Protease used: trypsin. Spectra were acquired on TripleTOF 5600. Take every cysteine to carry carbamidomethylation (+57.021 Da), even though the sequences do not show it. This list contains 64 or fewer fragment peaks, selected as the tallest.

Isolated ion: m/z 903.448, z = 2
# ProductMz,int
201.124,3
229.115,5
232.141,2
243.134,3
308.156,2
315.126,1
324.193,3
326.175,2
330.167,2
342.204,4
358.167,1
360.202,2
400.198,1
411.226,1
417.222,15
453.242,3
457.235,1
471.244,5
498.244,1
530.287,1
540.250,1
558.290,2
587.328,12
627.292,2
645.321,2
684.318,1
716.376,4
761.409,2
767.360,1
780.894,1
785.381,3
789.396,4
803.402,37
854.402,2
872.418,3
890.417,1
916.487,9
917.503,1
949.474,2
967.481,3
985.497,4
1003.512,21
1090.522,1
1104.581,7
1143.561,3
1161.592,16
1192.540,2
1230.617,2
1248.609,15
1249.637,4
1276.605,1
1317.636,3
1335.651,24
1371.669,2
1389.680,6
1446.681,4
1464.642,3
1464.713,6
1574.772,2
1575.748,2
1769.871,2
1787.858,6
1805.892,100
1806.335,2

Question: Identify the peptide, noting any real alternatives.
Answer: EVLESSGTSISEGIGQGR
Match confidence: near certain, 99%

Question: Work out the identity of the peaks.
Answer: a2 201.124; b2 229.115; y2 232.141; internal LE 243.134; b3-H2O 324.193; internal LES 330.167; b3 342.204; y3 360.202; y4-NH3 400.198; y4 417.222; b4-H2O 453.242; b4 471.244; y6 587.328; b6-H2O 627.292; b6 645.321; b7-H2O 684.318; y7 716.376; y16-NH3 2+ 780.894; b8-H2O 785.381; y16 2+ 789.396; y8 803.402; b9 890.417; y9 916.487; b10-H2O 985.497; b10 1003.512; b11 1090.522; y11 1104.581; y12-H2O 1143.561; y12 1161.592; y13-H2O 1230.617; y13 1248.609; b13 1276.605; y14-H2O 1317.636; y14 1335.651; b14-H2O 1371.669; b14 1389.680; b15 1446.681; y15 1464.713; b16 1574.772; p 1805.892

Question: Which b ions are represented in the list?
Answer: b2, b3, b4, b6, b9, b10, b11, b13, b14, b15 and b16.

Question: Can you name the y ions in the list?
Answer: y2, y3, y4, y6, y7, y8, y9, y11, y12, y13, y14, y15 and y16.